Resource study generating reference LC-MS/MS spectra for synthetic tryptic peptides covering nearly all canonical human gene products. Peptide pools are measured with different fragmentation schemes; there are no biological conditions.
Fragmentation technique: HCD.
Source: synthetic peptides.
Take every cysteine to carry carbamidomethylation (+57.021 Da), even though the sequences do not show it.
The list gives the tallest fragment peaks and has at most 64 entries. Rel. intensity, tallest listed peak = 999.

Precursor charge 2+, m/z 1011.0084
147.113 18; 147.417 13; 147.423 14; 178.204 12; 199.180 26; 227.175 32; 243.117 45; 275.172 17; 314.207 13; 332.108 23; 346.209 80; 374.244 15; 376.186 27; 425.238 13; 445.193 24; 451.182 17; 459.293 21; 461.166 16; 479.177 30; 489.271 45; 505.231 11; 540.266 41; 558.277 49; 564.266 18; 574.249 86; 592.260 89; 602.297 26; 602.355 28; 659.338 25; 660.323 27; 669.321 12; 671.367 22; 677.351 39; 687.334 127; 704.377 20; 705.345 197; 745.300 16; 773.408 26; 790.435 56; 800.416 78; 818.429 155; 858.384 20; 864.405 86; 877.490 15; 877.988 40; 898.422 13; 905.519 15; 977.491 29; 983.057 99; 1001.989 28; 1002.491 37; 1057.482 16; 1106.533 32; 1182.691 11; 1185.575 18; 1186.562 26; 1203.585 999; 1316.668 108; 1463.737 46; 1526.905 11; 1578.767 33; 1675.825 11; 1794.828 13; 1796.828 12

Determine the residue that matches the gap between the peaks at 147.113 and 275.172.
It works out to 128.059, which fits glutamine (Q) (residue mass 128.059).

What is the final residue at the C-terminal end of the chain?
K = lysine.

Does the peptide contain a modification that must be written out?
No, none.

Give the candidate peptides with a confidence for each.
1. LLSEDFLPEICNMIAQK, probability 0.99

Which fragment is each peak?
147.113: y1
199.180: a2
227.175: b2
275.172: y2
314.207: b3
332.108: internal SED
346.209: y3
376.186: internal DFL
425.238: b4-H2O
445.193: internal LSED
459.293: y4
479.177: internal SEDF
505.231: internal EDFL
540.266: b5-H2O
558.277: b5
602.297: y10^2
677.351: a6
687.334: b6-H2O
704.377: y6
705.345: b6
745.300: internal PEICNM
790.435: a7
800.416: b7-H2O
818.429: b7
864.405: y7
977.491: y8
1002.491: prec-NH3^2
1106.533: y9
1185.575: y10-H2O
1186.562: y10-NH3
1203.585: y10
1316.668: y11
1463.737: y12
1578.767: y13
1794.828: y15

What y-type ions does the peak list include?
y1, y2, y3, y4, y6, y7, y8, y9, y10, y11, y12, y13 and y15.

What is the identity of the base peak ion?
That's y10 at m/z 1203.585, in other words the last 10 residues (PEICNMIAQK), charge 1+.

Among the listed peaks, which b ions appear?
b2, b3, b5, b6 and b7.